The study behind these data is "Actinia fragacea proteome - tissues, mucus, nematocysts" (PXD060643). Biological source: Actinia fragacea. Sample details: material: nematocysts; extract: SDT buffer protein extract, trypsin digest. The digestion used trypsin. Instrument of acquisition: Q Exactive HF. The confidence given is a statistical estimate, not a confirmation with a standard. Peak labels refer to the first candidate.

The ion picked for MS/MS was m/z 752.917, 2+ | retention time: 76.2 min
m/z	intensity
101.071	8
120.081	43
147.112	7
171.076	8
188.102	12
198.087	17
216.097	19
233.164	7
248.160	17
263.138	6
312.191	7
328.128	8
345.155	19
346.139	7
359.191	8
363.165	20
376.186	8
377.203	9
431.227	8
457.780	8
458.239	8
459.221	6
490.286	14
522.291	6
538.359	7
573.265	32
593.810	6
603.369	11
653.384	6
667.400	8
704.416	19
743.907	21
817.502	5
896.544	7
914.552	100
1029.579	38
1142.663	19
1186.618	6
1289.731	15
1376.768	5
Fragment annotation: 147.112 is y1 +K, 248.160 is y2 +T, 377.203 is y3 +E, 490.286 is y4 +L, 603.369 is y5 +L, 704.416 is y6 +T, 817.502 is y7 +L, 914.552 is y8 +P, 457.780 is y8++, 1029.579 is y9 +D, 1142.663 is y10 +L, 1289.731 is y11 +F, 1376.768 is y12 +S, 216.097 is b2 +QS, 363.165 is b3 +F, 359.191 is y3-H2O, 896.544 is y8-H2O, 198.087 is b2-H2O, 345.155 is b3-H2O, 346.139 is b3-NH3, 458.239 is b4-H2O, 459.221 is b4-NH3, 573.265 is b5-H2O, 101.071 is a1, 188.102 is a2, 743.907 is parent-H2O++, 312.191 is internal PLT, 376.186 is internal FLD, 538.359 is internal PLTLL, 667.400 is internal PLTLLE, 120.081 is F immonium
Best match: QSFLDPLTLLETK (0.99)
Calculated monoisotopic mass: 1503.8185 Da | Cleavages seen: 12 of 12 | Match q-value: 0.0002